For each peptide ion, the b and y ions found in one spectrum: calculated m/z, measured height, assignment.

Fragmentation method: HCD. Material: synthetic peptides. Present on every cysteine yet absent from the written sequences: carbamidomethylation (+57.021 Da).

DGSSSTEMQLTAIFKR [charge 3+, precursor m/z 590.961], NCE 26
173.056 20 b2
175.119 8 y1
260.088 23 b3
303.214 2 y2
347.120 2 b4
368.229 2 y6²⁺
424.771 2 y7²⁺
450.282 9 y3
488.801 6 y8²⁺
554.321 20 y9²⁺
563.366 3 y4
618.842 25 y10²⁺
634.404 14 y5
669.366 64 y11²⁺
712.882 79 y12²⁺
735.451 24 y6
756.398 100 y13²⁺
799.914 46 y14²⁺
828.425 3 y15²⁺
848.535 10 y7
976.594 9 y8
1107.634 7 y9

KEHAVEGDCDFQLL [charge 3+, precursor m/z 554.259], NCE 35
132.102 61 y1
245.186 33 y2
258.145 3 b2
347.680 1 b6²⁺
376.190 2 b7²⁺
395.204 9 b3
433.704 14 b8²⁺
466.241 11 b4
513.719 12 b9²⁺
565.309 19 b5
571.233 100 b10²⁺
644.767 20 b11²⁺
694.352 16 b6
708.796 8 b12²⁺
751.373 3 b7
866.400 9 b8
910.398 1 y7
1026.431 2 b9
1141.458 17 b10
1288.526 6 b11

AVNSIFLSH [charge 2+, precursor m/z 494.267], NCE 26
156.077 18 y1
171.113 40 b2
243.109 15 y2
285.156 11 b3
356.193 11 y3
372.188 8 b4
409.214 9 y7²⁺
458.748 4 y8²⁺
485.272 11 b5
503.261 49 y4
616.345 21 y5
703.377 30 y6
817.420 100 y7